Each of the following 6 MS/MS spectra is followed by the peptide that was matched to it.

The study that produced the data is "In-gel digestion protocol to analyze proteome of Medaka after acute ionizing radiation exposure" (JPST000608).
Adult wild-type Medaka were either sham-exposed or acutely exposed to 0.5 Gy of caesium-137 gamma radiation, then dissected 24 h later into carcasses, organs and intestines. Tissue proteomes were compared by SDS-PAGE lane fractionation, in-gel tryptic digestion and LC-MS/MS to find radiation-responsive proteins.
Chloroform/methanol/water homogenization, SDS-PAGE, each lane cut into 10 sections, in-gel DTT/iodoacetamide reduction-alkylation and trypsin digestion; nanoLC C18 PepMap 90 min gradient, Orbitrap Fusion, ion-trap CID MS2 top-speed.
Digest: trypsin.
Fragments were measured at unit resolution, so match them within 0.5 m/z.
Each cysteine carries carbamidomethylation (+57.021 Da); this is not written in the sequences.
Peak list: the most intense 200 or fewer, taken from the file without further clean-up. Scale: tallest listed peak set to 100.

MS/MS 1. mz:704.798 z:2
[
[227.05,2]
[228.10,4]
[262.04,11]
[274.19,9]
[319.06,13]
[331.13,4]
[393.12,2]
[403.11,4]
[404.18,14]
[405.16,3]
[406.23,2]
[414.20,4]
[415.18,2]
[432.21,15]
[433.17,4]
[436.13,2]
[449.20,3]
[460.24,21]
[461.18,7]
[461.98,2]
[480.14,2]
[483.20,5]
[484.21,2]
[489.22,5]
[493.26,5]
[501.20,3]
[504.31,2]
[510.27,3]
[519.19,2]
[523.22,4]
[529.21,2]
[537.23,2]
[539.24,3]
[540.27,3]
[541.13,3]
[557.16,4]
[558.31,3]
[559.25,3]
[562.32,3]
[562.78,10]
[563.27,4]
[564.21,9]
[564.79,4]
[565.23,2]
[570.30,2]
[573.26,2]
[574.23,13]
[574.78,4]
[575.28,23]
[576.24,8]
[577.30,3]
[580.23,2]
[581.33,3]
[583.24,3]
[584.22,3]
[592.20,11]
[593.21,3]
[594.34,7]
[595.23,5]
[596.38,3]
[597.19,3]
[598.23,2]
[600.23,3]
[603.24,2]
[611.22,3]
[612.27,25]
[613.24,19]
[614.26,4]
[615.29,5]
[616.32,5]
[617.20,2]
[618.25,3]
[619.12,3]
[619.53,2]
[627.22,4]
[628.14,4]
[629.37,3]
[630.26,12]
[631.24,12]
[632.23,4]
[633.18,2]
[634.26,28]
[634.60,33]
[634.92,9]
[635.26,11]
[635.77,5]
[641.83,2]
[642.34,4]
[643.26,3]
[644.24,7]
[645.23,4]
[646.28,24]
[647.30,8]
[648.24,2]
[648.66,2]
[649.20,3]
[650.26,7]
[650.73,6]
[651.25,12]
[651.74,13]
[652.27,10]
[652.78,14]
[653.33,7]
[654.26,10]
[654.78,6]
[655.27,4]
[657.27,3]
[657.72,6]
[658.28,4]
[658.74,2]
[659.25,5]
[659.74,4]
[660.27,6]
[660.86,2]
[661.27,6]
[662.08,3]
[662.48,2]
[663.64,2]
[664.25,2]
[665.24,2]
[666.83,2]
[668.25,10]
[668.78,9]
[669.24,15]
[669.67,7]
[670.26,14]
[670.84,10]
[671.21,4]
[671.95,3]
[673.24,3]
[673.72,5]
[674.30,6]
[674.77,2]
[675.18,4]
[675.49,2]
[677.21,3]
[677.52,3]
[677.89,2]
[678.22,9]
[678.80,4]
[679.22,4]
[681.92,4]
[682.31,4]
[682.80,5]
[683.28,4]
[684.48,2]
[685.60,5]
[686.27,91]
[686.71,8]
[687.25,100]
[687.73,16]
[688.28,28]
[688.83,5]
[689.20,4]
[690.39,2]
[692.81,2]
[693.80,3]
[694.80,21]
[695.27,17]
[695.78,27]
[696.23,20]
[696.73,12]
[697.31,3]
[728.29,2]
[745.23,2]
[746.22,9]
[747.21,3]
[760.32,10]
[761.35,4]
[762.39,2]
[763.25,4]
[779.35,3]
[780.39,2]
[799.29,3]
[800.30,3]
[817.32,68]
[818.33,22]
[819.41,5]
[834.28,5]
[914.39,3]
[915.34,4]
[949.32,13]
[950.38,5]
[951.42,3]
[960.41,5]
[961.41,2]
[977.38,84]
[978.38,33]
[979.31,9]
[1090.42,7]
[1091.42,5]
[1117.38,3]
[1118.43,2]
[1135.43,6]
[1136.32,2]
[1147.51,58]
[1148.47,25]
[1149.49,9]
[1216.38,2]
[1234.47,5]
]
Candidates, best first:
  TCGLCGNADGEVR: very high
PTMs: only the fixed ones; Order not fixed by the main ion series: G10-E11
Identified fragments: 977.38 y9+ | 817.32 y8+ | 1147.51 y11+ | 978.38 y9+ M+1 | 695.78 precursor-H2O++ | 1148.47 y11+ M+1 | 646.28 y6+ | 575.28 y5+ | 818.33 y8+ M+1 | 460.24 y4+ | 432.21 b4+ | 404.18 a4+ | 319.06 b3+ | 574.23 b5-H2O+ | 949.32 b9+ | 592.20 b5+ | 262.04 b2+ | 654.26 y12++ | 760.32 y7+ | 746.22 b7-NH3+ | 274.19 y2+ | 564.21 a5+ | 647.30 y6+ M+1 | 576.24 y5+ M+1 | 461.18 y4+ M+1 | 1135.43 b11+ | 834.28 b8+ | 1234.47 b12+ | 950.38 b9+ M+1 | 761.35 y7+ M+1 | 414.20 b4-H2O+ | 433.17 b4+ M+1 | 763.25 b7+ | 1117.38 b11-H2O+ | 593.21 b5+ M+1 | 649.20 b6+ | 747.21 b7-NH3+ M+1 | 745.23 b7-H2O+ | 1136.32 b11+ M+1

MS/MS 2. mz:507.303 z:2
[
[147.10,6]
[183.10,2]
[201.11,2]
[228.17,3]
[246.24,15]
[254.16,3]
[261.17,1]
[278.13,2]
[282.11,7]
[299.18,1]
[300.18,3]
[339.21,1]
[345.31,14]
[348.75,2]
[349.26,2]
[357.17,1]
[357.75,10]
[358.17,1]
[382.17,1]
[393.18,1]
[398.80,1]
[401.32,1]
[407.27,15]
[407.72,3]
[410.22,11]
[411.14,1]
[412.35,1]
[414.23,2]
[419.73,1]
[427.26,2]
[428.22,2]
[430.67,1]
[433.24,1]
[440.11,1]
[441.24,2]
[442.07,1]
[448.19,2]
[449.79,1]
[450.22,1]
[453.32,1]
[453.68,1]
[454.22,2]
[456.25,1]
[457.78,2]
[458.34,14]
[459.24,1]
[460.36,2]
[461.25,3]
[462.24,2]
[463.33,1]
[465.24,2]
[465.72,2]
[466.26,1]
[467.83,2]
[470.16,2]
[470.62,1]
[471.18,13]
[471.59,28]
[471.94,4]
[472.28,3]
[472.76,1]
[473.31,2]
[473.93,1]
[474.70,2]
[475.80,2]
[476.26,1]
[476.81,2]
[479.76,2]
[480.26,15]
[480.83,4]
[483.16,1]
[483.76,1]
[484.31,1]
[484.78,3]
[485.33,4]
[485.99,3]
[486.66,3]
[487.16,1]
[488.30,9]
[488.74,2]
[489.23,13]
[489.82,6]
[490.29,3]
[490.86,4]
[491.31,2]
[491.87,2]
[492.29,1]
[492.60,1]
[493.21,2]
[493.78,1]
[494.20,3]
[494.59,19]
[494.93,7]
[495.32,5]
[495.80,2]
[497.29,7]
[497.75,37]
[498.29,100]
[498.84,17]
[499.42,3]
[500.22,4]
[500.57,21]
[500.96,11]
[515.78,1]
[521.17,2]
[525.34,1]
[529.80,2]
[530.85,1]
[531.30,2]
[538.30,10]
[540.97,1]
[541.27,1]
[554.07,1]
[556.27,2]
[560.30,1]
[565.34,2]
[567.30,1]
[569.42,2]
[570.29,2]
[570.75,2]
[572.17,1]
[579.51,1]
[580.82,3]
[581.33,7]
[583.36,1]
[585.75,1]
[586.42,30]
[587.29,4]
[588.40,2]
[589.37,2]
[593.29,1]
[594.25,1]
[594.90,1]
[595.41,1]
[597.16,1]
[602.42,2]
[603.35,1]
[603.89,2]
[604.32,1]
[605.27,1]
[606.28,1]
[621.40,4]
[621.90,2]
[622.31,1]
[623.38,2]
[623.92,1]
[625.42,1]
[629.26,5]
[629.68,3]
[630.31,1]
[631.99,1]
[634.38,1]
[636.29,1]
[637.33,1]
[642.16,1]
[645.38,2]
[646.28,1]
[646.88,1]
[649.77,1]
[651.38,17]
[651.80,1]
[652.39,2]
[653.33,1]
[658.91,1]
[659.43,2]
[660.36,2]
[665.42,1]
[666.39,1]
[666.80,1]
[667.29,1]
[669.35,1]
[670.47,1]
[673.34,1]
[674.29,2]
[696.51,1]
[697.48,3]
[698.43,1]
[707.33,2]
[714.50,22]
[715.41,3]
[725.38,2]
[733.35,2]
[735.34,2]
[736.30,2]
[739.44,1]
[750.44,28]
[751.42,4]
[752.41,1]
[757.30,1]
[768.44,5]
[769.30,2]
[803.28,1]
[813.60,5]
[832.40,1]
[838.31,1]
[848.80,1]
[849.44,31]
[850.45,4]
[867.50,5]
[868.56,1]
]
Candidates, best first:
  EAVQQLVVK: very high
PTMs: none; Order not fixed by the main ion series: E1-A2
Identified fragments: 498.29 precursor-H2O++ | 849.44 b8-H2O+ | 586.42 y5+ | 750.44 b7-H2O+ | 714.50 y6+ | 651.38 b6-H2O+ | 407.27 y7++ | 246.24 y2+ | 345.31 y3+ | 458.34 y4+ | 410.22 b4-H2O+ | 357.75 y6++ | 538.30 b5-H2O+ | 282.11 b3-H2O+ | 147.10 y1+ | 867.50 b8+ | 813.60 y7+ | 768.44 b7+ | 587.29 y5+ M+1 | 228.17 y2-H2O+ | 300.18 b3+ | 697.48 y6-NH3+ | 715.41 y6+ M+1 | 569.42 y5-NH3+ | 556.27 b5+ | 769.30 b7+ M+1 | 411.14 b4-H2O+ M+1 | 459.24 y4+ M+1 | 698.43 y6-NH3+ M+1 | 868.56 b8+ M+1

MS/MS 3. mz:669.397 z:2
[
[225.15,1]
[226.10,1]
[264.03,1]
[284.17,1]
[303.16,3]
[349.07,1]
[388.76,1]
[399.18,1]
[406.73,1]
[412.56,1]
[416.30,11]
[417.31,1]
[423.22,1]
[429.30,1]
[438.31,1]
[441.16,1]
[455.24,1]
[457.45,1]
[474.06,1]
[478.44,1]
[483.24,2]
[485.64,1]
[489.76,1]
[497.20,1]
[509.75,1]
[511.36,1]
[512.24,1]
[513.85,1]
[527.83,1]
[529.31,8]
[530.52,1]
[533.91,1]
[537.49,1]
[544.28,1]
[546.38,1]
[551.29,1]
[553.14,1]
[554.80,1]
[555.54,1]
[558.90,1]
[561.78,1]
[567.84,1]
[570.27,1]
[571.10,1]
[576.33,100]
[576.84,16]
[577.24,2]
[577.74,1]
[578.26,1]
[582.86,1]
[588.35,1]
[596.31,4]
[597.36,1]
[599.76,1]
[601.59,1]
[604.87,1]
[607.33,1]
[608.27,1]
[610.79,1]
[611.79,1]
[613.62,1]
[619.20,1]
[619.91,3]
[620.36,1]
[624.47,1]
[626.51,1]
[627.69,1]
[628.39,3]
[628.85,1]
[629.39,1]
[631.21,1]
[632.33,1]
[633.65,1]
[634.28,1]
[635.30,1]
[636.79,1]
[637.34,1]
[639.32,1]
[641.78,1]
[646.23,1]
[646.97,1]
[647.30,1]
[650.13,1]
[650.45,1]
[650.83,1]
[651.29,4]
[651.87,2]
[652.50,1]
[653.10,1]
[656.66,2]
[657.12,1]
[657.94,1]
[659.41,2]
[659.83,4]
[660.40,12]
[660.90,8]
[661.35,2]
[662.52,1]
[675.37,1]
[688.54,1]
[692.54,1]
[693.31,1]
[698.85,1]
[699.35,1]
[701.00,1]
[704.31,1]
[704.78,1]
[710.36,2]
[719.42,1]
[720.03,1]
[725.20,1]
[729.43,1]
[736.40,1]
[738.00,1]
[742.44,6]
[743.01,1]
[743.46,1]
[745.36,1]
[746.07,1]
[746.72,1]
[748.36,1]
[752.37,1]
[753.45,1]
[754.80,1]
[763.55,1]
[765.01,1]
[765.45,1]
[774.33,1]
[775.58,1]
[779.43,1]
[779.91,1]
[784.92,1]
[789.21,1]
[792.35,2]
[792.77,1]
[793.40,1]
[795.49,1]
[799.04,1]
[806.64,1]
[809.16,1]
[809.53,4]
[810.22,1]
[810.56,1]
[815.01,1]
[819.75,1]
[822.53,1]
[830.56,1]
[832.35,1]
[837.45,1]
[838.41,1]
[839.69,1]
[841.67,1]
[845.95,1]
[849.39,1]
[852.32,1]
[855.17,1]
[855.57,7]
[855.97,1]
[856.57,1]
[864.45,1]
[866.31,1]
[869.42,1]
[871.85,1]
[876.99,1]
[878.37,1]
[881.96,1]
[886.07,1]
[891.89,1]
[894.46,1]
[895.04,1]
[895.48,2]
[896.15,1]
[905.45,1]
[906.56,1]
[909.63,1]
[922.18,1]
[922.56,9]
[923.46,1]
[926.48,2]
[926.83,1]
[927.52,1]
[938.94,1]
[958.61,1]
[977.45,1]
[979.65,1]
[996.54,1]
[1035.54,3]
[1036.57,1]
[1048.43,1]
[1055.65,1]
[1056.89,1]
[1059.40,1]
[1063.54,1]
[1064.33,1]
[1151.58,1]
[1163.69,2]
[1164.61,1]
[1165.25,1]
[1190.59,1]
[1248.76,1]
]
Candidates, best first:
  VSPQALNVIIQR: very high
PTMs: none; Order not fixed by the main ion series: P3-Q4, Q11-R12
Identified fragments: 576.33 y10++ | 660.40 precursor-H2O++ | 416.30 y3+ | 922.56 b9+ | 529.31 y4+ | 855.57 y7+ | 742.44 y6+ | 596.31 b6+ | 809.53 b8+ | 1035.54 b10+ | 303.16 y2+ | 628.39 y5+ | 619.91 y11++ | 483.24 b5+ | 926.48 y8+ | 792.35 b8-NH3+ | 597.36 b6+ M+1 | 923.46 b9+ M+1 | 417.31 y3+ M+1 | 1036.57 b10+ M+1

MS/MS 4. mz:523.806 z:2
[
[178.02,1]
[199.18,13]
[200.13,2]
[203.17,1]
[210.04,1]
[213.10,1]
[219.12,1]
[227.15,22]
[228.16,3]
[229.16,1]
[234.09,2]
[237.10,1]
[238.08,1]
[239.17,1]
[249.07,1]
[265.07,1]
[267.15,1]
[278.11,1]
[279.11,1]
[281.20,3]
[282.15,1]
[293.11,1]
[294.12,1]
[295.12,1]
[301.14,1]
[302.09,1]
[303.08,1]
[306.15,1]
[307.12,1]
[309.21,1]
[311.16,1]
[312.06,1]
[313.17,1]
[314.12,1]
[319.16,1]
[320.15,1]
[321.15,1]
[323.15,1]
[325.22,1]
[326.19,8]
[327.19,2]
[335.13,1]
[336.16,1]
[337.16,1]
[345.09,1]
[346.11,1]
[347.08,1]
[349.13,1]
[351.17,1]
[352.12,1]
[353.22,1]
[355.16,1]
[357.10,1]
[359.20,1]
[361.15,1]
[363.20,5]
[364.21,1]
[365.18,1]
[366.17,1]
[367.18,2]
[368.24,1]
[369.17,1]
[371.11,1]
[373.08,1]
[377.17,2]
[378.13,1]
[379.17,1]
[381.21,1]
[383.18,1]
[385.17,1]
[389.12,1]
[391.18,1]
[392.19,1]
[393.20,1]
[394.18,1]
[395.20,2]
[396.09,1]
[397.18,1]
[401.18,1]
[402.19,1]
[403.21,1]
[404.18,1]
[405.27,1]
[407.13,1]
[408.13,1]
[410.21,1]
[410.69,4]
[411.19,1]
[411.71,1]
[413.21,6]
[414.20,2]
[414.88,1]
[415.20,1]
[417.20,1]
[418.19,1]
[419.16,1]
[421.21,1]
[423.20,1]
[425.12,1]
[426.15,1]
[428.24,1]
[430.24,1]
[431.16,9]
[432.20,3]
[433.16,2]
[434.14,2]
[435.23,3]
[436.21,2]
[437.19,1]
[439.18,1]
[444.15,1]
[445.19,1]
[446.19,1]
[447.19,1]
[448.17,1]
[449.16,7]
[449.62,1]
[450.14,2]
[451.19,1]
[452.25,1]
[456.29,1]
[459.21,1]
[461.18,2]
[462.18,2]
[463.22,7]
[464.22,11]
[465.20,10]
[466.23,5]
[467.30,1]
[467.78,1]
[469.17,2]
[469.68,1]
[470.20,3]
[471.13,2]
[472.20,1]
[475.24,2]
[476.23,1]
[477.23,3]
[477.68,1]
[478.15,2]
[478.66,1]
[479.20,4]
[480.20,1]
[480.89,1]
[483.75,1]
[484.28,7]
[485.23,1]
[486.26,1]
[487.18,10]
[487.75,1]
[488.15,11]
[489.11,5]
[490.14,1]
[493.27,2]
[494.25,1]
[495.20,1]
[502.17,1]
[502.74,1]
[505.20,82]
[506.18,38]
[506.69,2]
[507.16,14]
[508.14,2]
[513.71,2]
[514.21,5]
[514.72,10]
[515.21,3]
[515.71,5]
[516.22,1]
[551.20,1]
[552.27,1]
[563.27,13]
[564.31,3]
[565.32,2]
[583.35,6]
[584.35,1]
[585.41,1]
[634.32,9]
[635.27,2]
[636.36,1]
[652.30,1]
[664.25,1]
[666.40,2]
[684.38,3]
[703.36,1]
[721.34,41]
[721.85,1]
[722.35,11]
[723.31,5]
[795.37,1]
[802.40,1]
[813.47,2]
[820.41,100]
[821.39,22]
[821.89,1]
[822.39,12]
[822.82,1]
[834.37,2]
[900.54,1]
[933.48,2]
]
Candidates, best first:
  LLVSAVTESK: very high
PTMs: none; Order not fixed by the main ion series: S9-K10
Identified fragments: 820.41 y8+ | 721.34 y7+ | 227.15 b2+ | 821.39 y8+ M+1 | 199.18 a2+ | 563.27 y5+ | 464.22 y4+ | 514.72 precursor-H2O++ | 634.32 y6+ | 326.19 b3+ | 484.28 b5+ | 413.21 b4+ | 583.35 b6+ | 363.20 y3+ | 410.69 y8++ | 684.38 b7+ | 564.31 y5+ M+1 | 395.20 b4-H2O+ | 234.09 y2+ | 635.27 y6+ M+1 | 813.47 b8+ | 414.20 b4+ M+1 | 485.23 b5+ M+1 | 364.21 y3+ M+1 | 584.35 b6+ M+1

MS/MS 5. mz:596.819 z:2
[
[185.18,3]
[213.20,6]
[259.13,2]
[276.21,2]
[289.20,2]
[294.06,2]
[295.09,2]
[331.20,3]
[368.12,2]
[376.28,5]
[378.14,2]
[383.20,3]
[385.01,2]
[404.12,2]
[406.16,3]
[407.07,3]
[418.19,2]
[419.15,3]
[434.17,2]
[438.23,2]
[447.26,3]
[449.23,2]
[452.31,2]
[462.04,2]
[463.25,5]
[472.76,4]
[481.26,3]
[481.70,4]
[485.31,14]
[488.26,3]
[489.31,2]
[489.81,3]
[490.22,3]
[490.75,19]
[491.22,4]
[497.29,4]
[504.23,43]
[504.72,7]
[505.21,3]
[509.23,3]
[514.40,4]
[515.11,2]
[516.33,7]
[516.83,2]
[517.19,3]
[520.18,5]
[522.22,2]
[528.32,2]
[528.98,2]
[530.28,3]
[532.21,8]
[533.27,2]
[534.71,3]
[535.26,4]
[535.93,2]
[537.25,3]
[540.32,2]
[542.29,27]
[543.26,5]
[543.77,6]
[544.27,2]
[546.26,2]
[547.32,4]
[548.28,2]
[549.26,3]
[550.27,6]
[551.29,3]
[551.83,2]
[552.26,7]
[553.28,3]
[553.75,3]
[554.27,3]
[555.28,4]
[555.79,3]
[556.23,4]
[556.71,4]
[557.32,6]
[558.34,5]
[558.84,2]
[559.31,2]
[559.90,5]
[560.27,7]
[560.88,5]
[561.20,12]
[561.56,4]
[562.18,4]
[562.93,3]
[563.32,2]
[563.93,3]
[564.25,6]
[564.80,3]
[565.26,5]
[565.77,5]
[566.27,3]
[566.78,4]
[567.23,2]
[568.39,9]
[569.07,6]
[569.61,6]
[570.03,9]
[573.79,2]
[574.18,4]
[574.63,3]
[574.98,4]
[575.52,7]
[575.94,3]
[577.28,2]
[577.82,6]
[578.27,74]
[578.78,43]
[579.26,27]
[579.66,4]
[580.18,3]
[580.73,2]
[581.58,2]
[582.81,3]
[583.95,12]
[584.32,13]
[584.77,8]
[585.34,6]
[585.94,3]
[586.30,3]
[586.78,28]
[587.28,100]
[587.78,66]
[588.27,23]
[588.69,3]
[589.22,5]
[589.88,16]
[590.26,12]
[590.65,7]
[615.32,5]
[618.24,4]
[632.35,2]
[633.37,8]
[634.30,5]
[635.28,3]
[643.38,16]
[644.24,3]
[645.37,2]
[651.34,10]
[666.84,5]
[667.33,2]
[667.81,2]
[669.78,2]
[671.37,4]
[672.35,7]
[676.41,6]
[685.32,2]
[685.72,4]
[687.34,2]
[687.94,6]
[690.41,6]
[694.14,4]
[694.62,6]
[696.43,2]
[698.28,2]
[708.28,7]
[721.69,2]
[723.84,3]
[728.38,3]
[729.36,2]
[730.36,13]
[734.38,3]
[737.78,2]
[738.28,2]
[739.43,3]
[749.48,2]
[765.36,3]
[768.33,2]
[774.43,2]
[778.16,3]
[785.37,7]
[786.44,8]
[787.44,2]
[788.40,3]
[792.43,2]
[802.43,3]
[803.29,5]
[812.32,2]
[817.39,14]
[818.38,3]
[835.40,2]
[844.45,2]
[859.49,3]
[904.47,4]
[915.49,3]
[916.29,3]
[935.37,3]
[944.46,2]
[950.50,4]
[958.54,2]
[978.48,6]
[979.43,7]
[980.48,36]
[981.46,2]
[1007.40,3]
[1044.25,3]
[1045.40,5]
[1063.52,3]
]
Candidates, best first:
  LVYSSTGPVNR: very high
PTMs: none; Order not fixed by the main ion series: L1-V2, P8-V9, N10-R11
Identified fragments: 587.78 precursor-H2O++ | 980.48 y9+ | 542.29 y5+ | 490.75 y9++ | 643.38 y6+ | 817.39 y8+ | 485.31 y4+ | 730.36 y7+ | 651.34 b6+ | 532.21 b5-H2O+ | 633.37 b6-H2O+ | 550.27 b5+ | 213.20 b2+ | 463.25 b4+ | 543.26 y5+ M+1 | 376.28 b3+ | 904.47 b9+ | 185.18 a2+ | 644.24 y6+ M+1 | 551.29 b5+ M+1 | 818.38 y8+ M+1 | 533.27 b5-H2O+ M+1 | 981.46 y9+ M+1 | 289.20 y2+

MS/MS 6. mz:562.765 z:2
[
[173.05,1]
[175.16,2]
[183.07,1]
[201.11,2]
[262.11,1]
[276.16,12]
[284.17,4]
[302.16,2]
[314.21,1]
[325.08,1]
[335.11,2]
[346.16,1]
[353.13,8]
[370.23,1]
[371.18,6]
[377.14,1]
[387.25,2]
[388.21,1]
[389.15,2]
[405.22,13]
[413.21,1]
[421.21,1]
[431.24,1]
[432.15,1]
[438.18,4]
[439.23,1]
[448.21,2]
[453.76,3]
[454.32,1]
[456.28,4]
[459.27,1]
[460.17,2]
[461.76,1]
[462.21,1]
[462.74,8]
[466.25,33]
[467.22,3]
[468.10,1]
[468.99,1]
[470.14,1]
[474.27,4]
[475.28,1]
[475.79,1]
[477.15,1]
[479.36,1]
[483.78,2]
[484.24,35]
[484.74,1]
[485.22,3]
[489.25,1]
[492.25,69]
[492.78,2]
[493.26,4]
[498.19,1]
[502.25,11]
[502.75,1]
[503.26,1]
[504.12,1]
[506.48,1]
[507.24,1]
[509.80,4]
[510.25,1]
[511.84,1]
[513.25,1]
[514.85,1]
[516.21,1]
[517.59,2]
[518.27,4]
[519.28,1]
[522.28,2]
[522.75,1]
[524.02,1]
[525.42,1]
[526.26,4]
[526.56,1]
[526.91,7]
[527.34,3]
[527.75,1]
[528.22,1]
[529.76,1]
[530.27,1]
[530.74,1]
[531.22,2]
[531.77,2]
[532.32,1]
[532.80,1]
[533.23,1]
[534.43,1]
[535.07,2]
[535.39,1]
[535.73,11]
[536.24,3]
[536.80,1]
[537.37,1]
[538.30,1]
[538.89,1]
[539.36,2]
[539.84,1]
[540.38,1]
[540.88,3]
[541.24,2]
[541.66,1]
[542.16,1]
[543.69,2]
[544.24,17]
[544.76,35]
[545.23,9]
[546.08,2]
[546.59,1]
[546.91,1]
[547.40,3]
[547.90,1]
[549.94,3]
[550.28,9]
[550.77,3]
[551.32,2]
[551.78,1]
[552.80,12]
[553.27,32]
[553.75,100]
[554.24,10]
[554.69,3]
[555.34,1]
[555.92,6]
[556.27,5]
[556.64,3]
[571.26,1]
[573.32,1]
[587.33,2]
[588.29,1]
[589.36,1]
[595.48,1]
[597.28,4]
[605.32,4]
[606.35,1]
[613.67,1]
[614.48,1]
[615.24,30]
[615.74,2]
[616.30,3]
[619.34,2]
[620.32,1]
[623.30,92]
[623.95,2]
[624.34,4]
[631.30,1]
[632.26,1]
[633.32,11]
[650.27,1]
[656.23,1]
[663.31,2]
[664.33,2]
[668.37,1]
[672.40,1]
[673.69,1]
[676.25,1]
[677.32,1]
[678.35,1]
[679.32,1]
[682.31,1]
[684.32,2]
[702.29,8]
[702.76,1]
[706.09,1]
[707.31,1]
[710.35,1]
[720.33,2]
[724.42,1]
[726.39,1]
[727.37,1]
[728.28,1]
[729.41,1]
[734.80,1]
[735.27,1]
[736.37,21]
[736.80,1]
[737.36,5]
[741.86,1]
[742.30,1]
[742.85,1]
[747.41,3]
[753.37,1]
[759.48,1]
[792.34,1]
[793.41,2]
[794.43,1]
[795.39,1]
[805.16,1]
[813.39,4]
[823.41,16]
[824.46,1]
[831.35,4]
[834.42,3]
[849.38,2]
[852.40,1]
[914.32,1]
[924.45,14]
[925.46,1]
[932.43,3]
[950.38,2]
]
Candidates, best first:
  EATSLMSETR: very high
PTMs: none; Order not fixed by the main ion series: E1-A2
Identified fragments: 553.75 precursor-H2O++ | 623.30 y5+ | 492.25 y4+ | 484.24 b5-H2O+ | 615.24 b6-H2O+ | 736.37 y6+ | 823.41 y7+ | 924.45 y8+ | 405.22 y3+ | 276.16 y2+ | 502.25 b5+ | 633.32 b6+ | 462.74 y8++ | 702.29 b7-H2O+ | 371.18 b4-H2O+ | 284.17 b3-H2O+ | 831.35 b8-H2O+ | 932.43 b9-H2O+ | 720.33 b7+ | 175.16 y1+ | 849.38 b8+ | 201.11 b2+ | 950.38 b9+ | 302.16 b3+ | 824.46 y7+ M+1 | 925.46 y8+ M+1